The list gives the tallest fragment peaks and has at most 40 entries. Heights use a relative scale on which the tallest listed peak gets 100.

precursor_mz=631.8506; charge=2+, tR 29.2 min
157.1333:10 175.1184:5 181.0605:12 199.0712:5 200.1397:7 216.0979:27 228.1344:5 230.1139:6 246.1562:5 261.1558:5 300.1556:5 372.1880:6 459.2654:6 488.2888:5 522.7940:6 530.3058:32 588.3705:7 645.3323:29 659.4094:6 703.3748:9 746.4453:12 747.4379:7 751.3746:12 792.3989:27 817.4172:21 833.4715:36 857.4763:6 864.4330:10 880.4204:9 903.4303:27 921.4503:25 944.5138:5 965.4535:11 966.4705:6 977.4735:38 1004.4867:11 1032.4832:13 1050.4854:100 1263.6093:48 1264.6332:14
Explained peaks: 588.3705 y6, 659.4094 y7, 746.4453 y8, 833.4715 y9, 200.1397 y2-H2O, 944.5138 y10-NH3, 522.7940 y11-H2O^2
Top candidate: LSTQSSAAVLSAK, 0.90
Modified residues: none
Calculated mass: 1261.6878 Da
Precursor mass error: -0.9 ppm
From protein: proline--tRNA ligase (CAALFM_C703660CA, Q59R20)
Position in protein: 120-132
Precursor neutral mass: 1261.687 Da
Order taken from the database: L1-Q4, A8-K13

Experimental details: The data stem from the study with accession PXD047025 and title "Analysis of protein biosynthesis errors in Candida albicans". Sample source (organism): Candida albicans. Sample conditions: strain: T0; genotype: wild type; material: cells; medium: YPD; time: exponential phase (OD 1.0-1.5). The protease used was trypsin. The measurements were made on Q Exactive.